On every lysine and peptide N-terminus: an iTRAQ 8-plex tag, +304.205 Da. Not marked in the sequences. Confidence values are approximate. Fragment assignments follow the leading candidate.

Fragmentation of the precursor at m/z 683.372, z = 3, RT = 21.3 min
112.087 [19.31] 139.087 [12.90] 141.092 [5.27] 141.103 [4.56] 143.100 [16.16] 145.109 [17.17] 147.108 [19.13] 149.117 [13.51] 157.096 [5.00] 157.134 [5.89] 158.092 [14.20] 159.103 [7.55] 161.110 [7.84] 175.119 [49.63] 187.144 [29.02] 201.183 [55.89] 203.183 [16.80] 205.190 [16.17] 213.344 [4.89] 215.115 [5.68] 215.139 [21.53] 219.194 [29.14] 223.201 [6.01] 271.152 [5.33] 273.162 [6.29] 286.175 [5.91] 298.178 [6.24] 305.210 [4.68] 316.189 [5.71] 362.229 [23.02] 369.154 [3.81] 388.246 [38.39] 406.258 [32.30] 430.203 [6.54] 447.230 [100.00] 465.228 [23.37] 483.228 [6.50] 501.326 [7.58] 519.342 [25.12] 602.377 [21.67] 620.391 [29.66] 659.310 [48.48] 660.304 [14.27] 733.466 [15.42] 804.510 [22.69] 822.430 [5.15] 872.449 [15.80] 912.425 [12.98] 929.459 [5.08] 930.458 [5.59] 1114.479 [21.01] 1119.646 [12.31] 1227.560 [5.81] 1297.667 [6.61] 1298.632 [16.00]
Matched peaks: 175.119 = y1, 447.230 = y4, 659.310 = y6, 929.459 = y9, 465.228 = y9++, 406.258 = b1, 519.342 = b2, 620.391 = b3, 733.466 = b4, 804.510 = b5, 1119.646 = b8, 158.092 = y1-NH3, 215.115 = y2-NH3, 430.203 = y4-NH3, 912.425 = y9-NH3, 1114.479 = y11-NH3, 1227.560 = y12-NH3, 501.326 = b2-H2O, 602.377 = b3-H2O, 187.144 = IT-CO internal, 215.139 = IT internal, 271.152 = GGR internal, 286.175 = TIA internal, 483.228 = RPDN internal, 112.087 = immonium R-NH3, 305.210 = whole tag, 930.458 = y9 iso1
ID: TITIALSDGGRPDNTGR
Confidence in the match: 99%
Modified residues: only the fixed ones
Formula: C78[13C]7H146N27[15N]O30
Calculated monoisotopic mass: 2047.0965 Da

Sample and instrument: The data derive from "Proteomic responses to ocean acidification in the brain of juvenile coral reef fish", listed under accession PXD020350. Origin (species): Acanthochromis polyacanthus. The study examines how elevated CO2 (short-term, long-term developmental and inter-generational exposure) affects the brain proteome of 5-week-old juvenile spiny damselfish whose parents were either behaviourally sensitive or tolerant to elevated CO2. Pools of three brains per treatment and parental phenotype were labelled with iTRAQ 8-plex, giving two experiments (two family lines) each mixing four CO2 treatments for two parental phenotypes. The peptides come from proteins digested with trypsin. The data come from Q Exactive HF.